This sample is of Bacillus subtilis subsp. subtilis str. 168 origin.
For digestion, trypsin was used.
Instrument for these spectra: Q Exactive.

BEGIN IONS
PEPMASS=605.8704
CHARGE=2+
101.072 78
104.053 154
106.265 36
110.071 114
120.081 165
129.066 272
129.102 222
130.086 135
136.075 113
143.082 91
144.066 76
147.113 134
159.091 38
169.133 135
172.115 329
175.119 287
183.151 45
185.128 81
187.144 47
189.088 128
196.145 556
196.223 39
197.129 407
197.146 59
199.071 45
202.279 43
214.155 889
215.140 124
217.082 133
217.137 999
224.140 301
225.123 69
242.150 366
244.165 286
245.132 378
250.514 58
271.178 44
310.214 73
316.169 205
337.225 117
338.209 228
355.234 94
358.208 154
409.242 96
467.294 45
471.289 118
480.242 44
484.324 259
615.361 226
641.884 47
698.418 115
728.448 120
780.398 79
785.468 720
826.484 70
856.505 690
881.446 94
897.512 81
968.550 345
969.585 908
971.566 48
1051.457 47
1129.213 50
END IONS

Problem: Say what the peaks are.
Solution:
  101.072 a1
  104.053 Imm-M
  129.066 internal AG
  169.133 internal PV-CO
  175.119 y1
  185.128 internal LA
  197.129 internal PV
  214.155 a2
  217.137 internal IM-CO
  224.140 b2-H2O
  225.123 b2-NH3
  242.150 b2
  245.132 internal IM
  271.178 y2-NH3
  310.214 internal PVI
  337.225 b3-H2O
  338.209 b3-NH3
  355.234 b3
  409.242 b4-NH3
  467.294 y4-NH3
  484.324 y4
  615.361 y5
  728.448 y6
  785.468 y7
  856.505 y8
  969.585 y9

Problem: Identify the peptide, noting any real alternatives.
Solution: QILAGIMPVIR (near certain)

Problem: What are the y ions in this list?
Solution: y1, y4, y5, y6, y7, y8 and y9.

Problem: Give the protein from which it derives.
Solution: Uncharacterized oxidoreductase YuxG (yuxG, P40747), residues 244 to 254.

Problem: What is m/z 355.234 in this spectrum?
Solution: m/z: 355.234 | Ion: b3 | Description: the first 3 residues (QIL), charge 1+

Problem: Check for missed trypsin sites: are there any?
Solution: Zero.